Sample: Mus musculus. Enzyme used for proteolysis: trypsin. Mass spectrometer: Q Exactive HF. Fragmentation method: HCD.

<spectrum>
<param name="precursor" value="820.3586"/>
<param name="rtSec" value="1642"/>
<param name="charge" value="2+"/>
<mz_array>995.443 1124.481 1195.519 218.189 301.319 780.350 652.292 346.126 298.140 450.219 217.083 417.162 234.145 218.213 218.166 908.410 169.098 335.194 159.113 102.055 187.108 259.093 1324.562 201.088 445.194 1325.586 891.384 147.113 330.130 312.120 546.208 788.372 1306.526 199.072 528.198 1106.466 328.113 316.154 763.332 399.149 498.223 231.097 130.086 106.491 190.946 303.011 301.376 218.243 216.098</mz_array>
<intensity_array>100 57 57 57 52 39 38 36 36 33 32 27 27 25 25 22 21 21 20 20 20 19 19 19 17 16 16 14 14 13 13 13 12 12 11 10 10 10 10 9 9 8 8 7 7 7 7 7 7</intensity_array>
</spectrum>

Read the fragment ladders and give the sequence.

Precursor m/z 820.3586, charge 2+, neutral mass 1638.703 Da.

Take water plus a proton (19.018) as the start and read the y series from the C-terminus:
y1 147.113: +128.095 = K
y2 234.145: +87.032 = S
y3 335.194: +101.049 = T
y4 450.219: +115.025 = D
y(n) 652.292: +202.073 = a mass that would fit A + M, or C + V, or D + S
y(n) 780.350: +128.058 = Q
y(n) 908.410: +128.060 = Q
y(n) 995.443: +87.033 = S
y(n) 1124.481: +129.038 = E
y(n) 1195.519: +71.038 = A
y(n) 1324.562: +129.043 = E
Last y ion to whole peptide (MH+): 315.15 = residues not identified by this step

Reading from the N-terminal end, the b series starts at a proton (1.007):
b2 187.108: +186.101 = a mass that would fit S + V
b3 316.154: +129.046 = E
b4 445.194: +129.040 = E

Partial sequence: {186.101}EEAESQQ{202.073}DTSK.

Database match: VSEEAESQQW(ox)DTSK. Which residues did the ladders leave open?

Gap 186.101 -> VS (186.100)
Gap 202.073 -> W(ox) (202.074)
Calculated mass 1638.701 Da; observed 1638.703 Da.

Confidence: fairly confident
Annotated peaks: imm. E at 102.055, y1-NH3 at 130.086, y1 at 147.113, a2 at 159.113, b2-H2O at 169.098, b2 at 187.108, int SE-H2O at 199.072, int EA at 201.088, int SQ at 216.098, int SE at 217.083, int EE-CO at 231.097, y2 at 234.145, int EE at 259.093, b3-H2O at 298.140, int EEA-H2O at 312.120, b3 at 316.154, int SEE-H2O at 328.113, int EEA at 330.130, y3 at 335.194, int SEE at 346.126, int SEEA at 417.162, b4 at 445.194, y4 at 450.219, y8++ at 498.223, y5 at 652.292, y6-NH3 at 763.332, y6 at 780.350, y7-NH3 at 891.384, y7 at 908.410, y8 at 995.443, y9-H2O at 1106.466, y9 at 1124.481, y10 at 1195.519, y11 at 1324.562